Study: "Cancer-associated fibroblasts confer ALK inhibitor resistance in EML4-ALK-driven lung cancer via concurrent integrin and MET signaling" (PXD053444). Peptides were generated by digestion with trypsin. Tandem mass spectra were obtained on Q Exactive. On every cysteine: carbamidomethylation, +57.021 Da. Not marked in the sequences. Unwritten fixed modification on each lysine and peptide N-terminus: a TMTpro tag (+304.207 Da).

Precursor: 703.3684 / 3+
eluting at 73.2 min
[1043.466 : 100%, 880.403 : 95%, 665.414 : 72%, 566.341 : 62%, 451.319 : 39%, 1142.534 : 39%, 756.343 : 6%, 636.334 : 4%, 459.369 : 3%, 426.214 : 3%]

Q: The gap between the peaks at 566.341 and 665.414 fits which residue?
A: Subtraction gives 99.073, which matches the residue mass of valine (V) (99.068).

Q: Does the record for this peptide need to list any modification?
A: None.

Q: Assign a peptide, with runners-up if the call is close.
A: MEAEDYVMAVVDK (confidence 99%)

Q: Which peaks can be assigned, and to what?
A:
y1: 451.319
y2: 566.341
b3: 636.334
y3: 665.414
b5: 880.403
b6: 1043.466
b7: 1142.534

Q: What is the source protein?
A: Microtubule-associated protein 1B (MAP1B, P46821), residues 1039 to 1051.

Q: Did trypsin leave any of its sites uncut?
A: Missed sites: 0.

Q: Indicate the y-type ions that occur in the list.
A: y1, y2 and y3.

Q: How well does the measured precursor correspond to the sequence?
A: +0.3 ppm, based on a calculated m/z of 703.3682.